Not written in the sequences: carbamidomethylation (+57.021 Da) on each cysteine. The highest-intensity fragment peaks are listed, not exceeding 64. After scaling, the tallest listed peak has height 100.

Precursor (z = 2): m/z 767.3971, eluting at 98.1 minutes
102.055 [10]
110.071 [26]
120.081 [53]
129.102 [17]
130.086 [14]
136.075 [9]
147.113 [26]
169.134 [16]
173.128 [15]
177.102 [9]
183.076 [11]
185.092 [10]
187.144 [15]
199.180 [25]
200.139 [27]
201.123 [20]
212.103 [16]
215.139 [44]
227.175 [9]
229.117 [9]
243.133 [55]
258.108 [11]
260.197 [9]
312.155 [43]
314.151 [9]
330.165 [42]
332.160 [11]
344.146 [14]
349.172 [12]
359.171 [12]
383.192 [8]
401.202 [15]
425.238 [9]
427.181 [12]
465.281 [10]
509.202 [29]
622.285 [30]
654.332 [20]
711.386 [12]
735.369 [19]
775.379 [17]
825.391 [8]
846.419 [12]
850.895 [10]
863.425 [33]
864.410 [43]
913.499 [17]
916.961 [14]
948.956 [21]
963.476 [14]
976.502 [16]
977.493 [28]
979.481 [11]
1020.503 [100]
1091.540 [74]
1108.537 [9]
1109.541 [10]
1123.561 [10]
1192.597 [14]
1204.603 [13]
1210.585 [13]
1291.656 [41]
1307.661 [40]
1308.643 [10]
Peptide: IESLAGVEILCSDK
Certainty: 99%
Elemental formula: C65H112N16O24S
Calculated monoisotopic mass: 1532.7756 Da
Precursor mass error: +2.6 ppm
Intensity explained: 53%
Measured neutral mass: 1532.780 Da
Cleavage: one end was not made by the enzyme
Matched peaks:
102.055 [10] = Imm-E
110.071 [26] = unassigned
120.081 [53] = unassigned
129.102 [17] = y1-H2O
130.086 [14] = y1-NH3
136.075 [9] = unassigned
147.113 [26] = y1
169.134 [16] = unassigned
173.128 [15] = internal SL-CO
177.102 [9] = unassigned
183.076 [11] = unassigned
185.092 [10] = unassigned
187.144 [15] = unassigned
199.180 [25] = internal IL-CO
200.139 [27] = unassigned
201.123 [20] = internal SL
212.103 [16] = unassigned
215.139 [44] = a2
227.175 [9] = internal IL
229.117 [9] = internal VE
243.133 [55] = b2
258.108 [11] = unassigned
260.197 [9] = unassigned
312.155 [43] = b3-H2O
314.151 [9] = unassigned
330.165 [42] = b3
332.160 [11] = unassigned
344.146 [14] = unassigned
349.172 [12] = y3
359.171 [12] = unassigned
383.192 [8] = unassigned
401.202 [15] = internal ESLA
425.238 [9] = b4-H2O
427.181 [12] = unassigned
465.281 [10] = unassigned
509.202 [29] = y4
622.285 [30] = y5
654.332 [20] = unassigned
711.386 [12] = unassigned
735.369 [19] = y6
775.379 [17] = unassigned
825.391 [8] = unassigned
846.419 [12] = unassigned
850.895 [10] = unassigned
863.425 [33] = unassigned
864.410 [43] = y7
913.499 [17] = unassigned
916.961 [14] = unassigned
948.956 [21] = unassigned
963.476 [14] = y8
976.502 [16] = unassigned
977.493 [28] = unassigned
979.481 [11] = unassigned
1020.503 [100] = y9
1091.540 [74] = y10
1108.537 [9] = unassigned
1109.541 [10] = unassigned
1123.561 [10] = unassigned
1192.597 [14] = unassigned
1204.603 [13] = unassigned
1210.585 [13] = unassigned
1291.656 [41] = y12
1307.661 [40] = unassigned
1308.643 [10] = unassigned

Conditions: Enzyme used for proteolysis: trypsin. The technique used to fragment the peptides was HCD.